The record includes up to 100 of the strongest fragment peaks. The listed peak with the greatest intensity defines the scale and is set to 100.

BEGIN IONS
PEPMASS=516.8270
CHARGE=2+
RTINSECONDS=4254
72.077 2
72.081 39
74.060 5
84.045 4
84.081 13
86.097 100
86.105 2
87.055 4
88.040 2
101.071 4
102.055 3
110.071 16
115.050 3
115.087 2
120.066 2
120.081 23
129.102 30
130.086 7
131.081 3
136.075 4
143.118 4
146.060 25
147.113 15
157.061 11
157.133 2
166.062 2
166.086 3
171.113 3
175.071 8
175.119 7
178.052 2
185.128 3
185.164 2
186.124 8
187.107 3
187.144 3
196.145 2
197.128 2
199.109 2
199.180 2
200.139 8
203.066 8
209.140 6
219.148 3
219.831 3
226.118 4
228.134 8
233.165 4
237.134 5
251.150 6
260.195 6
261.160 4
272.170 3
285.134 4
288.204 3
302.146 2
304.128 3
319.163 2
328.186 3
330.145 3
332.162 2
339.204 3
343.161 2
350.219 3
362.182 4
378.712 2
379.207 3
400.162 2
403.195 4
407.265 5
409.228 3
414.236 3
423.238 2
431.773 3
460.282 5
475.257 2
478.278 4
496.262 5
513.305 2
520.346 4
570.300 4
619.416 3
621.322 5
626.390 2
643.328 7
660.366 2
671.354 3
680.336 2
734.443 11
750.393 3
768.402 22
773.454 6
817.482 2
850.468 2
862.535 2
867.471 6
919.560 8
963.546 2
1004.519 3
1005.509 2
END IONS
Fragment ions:
immonium V	72.08
immonium K-NH3	84.08
immonium L/I	86.10
immonium D	88.04
immonium F	120.08
y1-H2O	129.10
y1-NH3	130.09
a2	143.12
y1	147.11
b2	171.11
internal GK	186.12
b4-NH3++	199.11
internal LF-CO	233.17
y2	260.20
internal LF	261.16
internal DVL	328.19
b7-NH3++	378.71
y3	407.27
b4	414.24
y7++	431.77
y8++	460.28
internal DVLF	475.26
b5	513.31
y4	520.35
y5	619.42
b6	626.39
y6	734.44
b7	773.45
y7	862.54
y8	919.56
First choice: LGKDVLFLK
Estimated probability: 0.99
Formula: C50H85N11O12
Precursor mass error: +1.5 ppm
Share of listed intensity explained: 51%
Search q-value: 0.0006
Measured neutral mass: 1031.639 Da
Termini: one end was not made by the enzyme
Residues whose order the peaks leave open: none

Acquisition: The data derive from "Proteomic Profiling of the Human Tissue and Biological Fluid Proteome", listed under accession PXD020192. The specimen is from Homo sapiens. Sample conditions: material: medulla oblongata; clinical group: normal. Digestion was done with trypsin. Spectra were acquired by HCD fragmentation; the instrument was Q Exactive HF.